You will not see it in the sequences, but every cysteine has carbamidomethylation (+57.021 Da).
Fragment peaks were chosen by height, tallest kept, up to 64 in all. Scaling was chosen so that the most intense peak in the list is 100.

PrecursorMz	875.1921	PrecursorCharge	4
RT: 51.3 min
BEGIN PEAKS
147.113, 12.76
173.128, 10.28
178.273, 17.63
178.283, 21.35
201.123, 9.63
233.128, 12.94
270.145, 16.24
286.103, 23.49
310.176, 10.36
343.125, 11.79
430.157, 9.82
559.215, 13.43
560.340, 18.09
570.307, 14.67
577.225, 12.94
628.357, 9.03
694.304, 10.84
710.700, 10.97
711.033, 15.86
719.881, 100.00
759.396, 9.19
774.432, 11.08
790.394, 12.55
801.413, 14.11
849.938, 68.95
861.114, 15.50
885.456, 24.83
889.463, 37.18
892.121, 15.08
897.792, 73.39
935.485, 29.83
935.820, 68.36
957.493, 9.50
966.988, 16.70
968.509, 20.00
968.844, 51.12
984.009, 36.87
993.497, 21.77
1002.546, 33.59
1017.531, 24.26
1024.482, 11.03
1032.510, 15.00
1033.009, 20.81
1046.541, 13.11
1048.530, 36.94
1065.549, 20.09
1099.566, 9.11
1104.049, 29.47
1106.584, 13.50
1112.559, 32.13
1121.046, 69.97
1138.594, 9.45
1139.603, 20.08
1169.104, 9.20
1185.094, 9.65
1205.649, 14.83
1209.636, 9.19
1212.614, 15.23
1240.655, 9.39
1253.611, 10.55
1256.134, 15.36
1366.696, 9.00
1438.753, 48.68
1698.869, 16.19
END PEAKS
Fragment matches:
147.113: y1 +K
560.340: y5
774.432: y7 +VD
889.463: y8 +D
1002.546: y9 +I
1139.603: y10 +H
570.307: y10++
1240.655: y11 +T
1438.753: y13 +PT
719.881: y13++
801.413: y14++ +Y
1698.869: y15 +P
849.938: y15++
885.456: y16++ +A
966.988: y17++ +Y
1032.510: y18++ +M
897.792: y23+++
935.485: y24+++ +L
968.509: y25+++ +V
1017.531: y26+++ +F
1046.541: y27+++ +S
1065.549: y28+++ +G
694.304: b7
286.103: b3-H2O
343.125: b4-H2O
430.157: b5-H2O
577.225: b6-H2O
1121.046: b20-NH3++
173.128: int. TV-CO
201.123: int. TV
628.357: int. PFRQV
759.396: int. PFRQVM
935.820: y24+++ M+1
968.844: y25+++ M+1
1033.009: y18++ M+1
Proposed peptide: DSTGSFVLPFRQVMYAPYPTTHIDVDVNTVK
Confidence: firm
Mods: none
Calculated monoisotopic mass: 3496.7337 Da
Protein: Guanine nucleotide exchange factor C9orf72 (C9orf72, Q96LT7)
Location: 286-316
Neutral mass: 3496.739 Da

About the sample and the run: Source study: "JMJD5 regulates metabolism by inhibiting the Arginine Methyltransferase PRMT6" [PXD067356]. Organisms in this study: Homo sapiens and Mus musculus. The sample: genotype: JMJD5 catalytically dead mutant. Protease used: trypsin. The mass spectrometer used was Orbitrap Fusion Lumos, with HCD as the fragmentation method.